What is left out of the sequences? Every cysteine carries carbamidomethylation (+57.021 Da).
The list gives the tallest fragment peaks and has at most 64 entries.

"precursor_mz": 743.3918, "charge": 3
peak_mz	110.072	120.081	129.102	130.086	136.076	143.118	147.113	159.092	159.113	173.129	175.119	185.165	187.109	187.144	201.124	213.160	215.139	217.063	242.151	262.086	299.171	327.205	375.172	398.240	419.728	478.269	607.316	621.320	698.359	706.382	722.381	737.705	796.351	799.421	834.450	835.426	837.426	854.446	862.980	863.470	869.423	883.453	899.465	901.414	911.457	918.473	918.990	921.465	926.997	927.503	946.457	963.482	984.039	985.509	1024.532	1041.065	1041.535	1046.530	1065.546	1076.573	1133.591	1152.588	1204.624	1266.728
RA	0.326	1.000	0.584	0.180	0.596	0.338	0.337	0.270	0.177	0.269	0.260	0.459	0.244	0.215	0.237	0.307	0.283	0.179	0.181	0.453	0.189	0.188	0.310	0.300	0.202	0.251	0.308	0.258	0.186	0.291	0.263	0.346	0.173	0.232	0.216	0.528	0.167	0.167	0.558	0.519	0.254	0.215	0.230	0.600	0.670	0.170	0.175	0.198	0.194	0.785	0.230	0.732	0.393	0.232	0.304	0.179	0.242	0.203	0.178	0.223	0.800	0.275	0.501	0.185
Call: LVNALGGDGNIAGIQEVESLMK
Chance of being right: 0.99
PTMs: none; Theoretical neutral mass: 2227.1518 Da; Error: +0.8 ppm; Bonds covered: 13 of 21; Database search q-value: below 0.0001; Measured neutral mass: 2227.154 Da; Residues whose order the peaks leave open: L1-V2, L5-N10, S19-M21
Ion assignments:
| m/z | ion |
|---|---|
| 147.11 | y1 |
| 478.27 | y4 |
| 607.32 | y5 |
| 706.38 | y6 |
| 835.43 | y7 |
| 963.48 | y8 |
| 1076.57 | y9 |
| 1133.59 | y10 |
| 1204.62 | y11 |
| 213.16 | b2 |
| 327.21 | b3 |
| 398.24 | b4 |
| 911.46 | b10 |
| 1024.53 | b11 |
| 129.10 | y1-H2O |
| 130.09 | y1-NH3 |
| 946.46 | y8-NH3 |
| 722.38 | b8-H2O |
| 185.17 | a2 |
| 242.15 | internal ALG |
| 299.17 | internal NAL |

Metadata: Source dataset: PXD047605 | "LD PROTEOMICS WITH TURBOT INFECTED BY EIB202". Biological source: Scophthalmus maximus. The sample: material: liver lipid droplets; time: 48 hours post-injection; treatment: PBS injection (control). Cleavage enzyme: trypsin. Fragmentation was carried out by HCD, with Q Exactive HF as the instrument.